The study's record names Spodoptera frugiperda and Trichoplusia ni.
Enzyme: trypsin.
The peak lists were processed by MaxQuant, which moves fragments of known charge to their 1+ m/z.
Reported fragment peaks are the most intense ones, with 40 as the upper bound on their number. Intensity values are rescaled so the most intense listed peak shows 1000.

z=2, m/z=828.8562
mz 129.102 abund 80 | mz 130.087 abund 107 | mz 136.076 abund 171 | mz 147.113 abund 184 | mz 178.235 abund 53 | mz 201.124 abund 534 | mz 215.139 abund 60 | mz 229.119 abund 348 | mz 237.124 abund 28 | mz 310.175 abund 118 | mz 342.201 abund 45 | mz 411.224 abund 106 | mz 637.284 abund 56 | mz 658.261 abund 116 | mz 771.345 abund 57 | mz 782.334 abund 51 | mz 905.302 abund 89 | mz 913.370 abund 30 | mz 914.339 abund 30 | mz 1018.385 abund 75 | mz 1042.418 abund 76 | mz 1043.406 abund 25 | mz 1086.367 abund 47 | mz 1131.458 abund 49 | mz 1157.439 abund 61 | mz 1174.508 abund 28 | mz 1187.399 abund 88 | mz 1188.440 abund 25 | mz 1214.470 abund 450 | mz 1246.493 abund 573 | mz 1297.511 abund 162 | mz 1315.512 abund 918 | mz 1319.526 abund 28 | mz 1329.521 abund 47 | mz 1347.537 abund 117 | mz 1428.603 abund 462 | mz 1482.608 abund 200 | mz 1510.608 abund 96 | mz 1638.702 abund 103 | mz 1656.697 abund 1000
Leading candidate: DIITGDEMFSDTYK with a sodium ion in place of a proton (+21.982 Da); the site is not settled (fairly high)
Measured neutral mass: 1655.698 Da
Explained peaks: y1-H2O at 129.102 | y1-NH3 at 130.087 | immonium Y at 136.076 | y1 at 147.113 | a2 at 201.124 | internal-IT at 215.139 | b2 at 229.119 | y2 at 310.175 | b3 at 342.201 | y3 at 411.224 | y11^2+ at 658.261 | y13^2+ at 771.345 | y6 at 782.334 | y7 at 913.370 | y8 at 1042.418 | y9 at 1157.439 | y10 at 1214.470 | b11 at 1246.493 | y11-H2O at 1297.511 | y11 at 1315.512 | b12-H2O at 1329.521 | b12 at 1347.537 | y12 at 1428.603 | a13 at 1482.608 | b13 at 1510.608